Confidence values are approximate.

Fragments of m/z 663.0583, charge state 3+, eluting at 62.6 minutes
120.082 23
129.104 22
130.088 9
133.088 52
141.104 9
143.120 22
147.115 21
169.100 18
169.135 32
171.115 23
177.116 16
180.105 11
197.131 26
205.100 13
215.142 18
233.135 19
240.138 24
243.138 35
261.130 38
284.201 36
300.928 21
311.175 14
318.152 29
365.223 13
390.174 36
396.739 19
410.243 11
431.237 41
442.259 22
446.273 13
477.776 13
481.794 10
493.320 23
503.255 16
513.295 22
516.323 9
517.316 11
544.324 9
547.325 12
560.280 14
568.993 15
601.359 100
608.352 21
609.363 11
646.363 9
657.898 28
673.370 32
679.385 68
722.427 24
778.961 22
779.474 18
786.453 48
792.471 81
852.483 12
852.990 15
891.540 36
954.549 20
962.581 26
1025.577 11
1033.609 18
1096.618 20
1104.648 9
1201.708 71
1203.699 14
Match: LGIM(+15.99)IEIPAAAVLADKFAK, probability 99%
Modified residues: oxidation on M4
Chemical formula: C92H155N21O25S
Monoisotopic mass: 1986.1224 Da
Precursor mass error: +15.4 ppm
Explained intensity: 78%
Precursor neutral mass: 1986.153 Da
Matched peaks:
601.36 → y12++
792.47 → y7
1201.71 → y12
679.39 → y6
786.45 → b7
431.24 → b4
261.13 → internal IM(+15.99)
284.20 → b3
891.54 → y8
390.17 → internal M(+15.99)IE
243.14 → internal IE
673.37 → b6
318.15 → internal GIM(+15.99)
657.90 → y13++
962.58 → y9
240.14 → internal PAA
722.43 → y14++
120.08 → imm. F
493.32 → y4
171.12 → b2
129.10 → y1-H2O
143.12 → a2
778.96 → y15++
608.35 → y5
147.12 → y1
1096.62 → b11
954.55 → b9
233.14 → internal IM(+15.99)-CO
396.74 → y7++
1033.61 → y10
215.14 → internal IE-CO
169.10 → internal PA
852.99 → y16++ M+1
311.18 → internal PAAA
365.22 → y3
446.27 → y8++
852.48 → y16++
410.24 → internal PAAAV
517.32 → y10++
1025.58 → b10
481.79 → y9++
1104.65 → y11
544.32 → b5
141.10 → internal PA-CO
130.09 → y1-NH3

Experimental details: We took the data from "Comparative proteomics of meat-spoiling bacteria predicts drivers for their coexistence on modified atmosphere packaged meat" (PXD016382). Recorded for this sample: material: bacterial cells; medium: meat simulation medium; time: exponential growth phase. The proteins underwent trypsin digestion. Acquisition: HCD on Q Exactive HF-X.